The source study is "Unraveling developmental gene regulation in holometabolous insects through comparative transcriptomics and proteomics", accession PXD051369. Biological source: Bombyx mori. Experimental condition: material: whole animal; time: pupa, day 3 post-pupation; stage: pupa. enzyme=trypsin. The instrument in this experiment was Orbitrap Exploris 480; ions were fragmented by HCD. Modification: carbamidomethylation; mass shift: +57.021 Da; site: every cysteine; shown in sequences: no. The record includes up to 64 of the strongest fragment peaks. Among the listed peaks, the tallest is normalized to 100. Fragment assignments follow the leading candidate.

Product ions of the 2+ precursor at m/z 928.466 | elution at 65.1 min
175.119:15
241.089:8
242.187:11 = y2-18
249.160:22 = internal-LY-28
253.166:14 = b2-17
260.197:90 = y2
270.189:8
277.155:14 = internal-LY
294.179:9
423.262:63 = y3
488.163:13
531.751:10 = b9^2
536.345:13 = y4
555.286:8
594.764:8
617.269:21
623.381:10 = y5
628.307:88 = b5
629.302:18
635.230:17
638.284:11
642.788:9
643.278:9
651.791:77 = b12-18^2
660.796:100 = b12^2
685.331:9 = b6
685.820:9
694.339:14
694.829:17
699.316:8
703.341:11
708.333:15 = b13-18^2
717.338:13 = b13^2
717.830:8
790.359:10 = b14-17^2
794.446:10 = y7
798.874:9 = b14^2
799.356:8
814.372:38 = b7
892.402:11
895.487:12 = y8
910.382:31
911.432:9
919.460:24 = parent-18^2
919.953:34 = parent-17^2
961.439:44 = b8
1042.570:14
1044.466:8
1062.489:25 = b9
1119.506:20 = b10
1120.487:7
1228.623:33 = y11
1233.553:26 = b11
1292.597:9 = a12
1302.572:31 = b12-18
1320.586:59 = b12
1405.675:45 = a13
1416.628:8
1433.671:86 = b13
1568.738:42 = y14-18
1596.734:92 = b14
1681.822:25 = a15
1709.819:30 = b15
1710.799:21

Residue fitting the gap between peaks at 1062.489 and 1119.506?
Gap of 57.017 observed, consistent with residue mass 57.021 for glycine (G).

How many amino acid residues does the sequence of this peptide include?
16 residues long.

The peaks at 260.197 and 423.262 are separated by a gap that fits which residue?
The spacing comes out at 163.065. That corresponds to tyrosine (Y), residue mass 163.063.

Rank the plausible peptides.
LRENDGEFTGNSLYIK (confidence 99%)

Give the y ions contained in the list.
y2, y3, y4, y5, y7, y8 and y11.

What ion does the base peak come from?
The peak at m/z 660.796 is the ion b12^2, which here means the first 12 residues (LRENDGEFTGNS), charge 2+.

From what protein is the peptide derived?
Uncharacterized protein (A0A8R2C4T9), residues 213 to 228.